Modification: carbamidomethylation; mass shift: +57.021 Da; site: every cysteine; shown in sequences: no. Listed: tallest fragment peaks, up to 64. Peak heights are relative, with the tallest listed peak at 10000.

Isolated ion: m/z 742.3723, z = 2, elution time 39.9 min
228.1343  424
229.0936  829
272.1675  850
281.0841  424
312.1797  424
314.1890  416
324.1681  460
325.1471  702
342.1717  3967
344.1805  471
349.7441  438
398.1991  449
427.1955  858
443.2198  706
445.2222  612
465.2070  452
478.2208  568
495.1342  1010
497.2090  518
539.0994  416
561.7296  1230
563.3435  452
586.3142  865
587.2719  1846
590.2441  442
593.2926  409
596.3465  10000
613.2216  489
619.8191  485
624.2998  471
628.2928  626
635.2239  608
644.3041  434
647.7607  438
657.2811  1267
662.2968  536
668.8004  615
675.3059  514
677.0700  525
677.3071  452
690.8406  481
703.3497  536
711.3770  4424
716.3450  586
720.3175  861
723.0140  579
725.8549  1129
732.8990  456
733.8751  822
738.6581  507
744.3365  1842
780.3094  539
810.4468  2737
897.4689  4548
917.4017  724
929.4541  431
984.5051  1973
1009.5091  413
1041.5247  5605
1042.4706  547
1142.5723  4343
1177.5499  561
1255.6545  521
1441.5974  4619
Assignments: y(2) (272.1675) | y(5) (596.3465) | y(6) (711.3770) | y(7) (810.4468) | y(8) (897.4689) | y(9) (984.5051) | y(10) (1041.5247) | y(11) (1142.5723) | y(12) (1255.6545) | b(2) (229.0936) | b(3) (342.1717) | b(4) (443.2198) | b(6) (587.2719) | y(12)-NH3^2 (619.8191) | b(3)-H2O (324.1681) | b(3)-NH3 (325.1471) | b(7)-NH3 (657.2811) | parent-NH3^2 (733.8751) | int. NL (228.1343)
Match: NNLTGSSVDPNLPR
Probability correct: 0.99
Other contenders: n/a
Calculated mass: 1482.7427 Da
Precursor mass error: -8.5 ppm
Share of listed intensity explained: 60%
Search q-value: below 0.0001

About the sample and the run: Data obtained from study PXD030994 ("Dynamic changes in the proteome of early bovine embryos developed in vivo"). The sample was obtained from Bos taurus. Experimental condition: strain: Holstein (donor dams); material: pooled embryos; setting: developed in vivo; time: blastocyst. Digestion of the proteins employed trypsin. Data acquired on timsTOF Pro.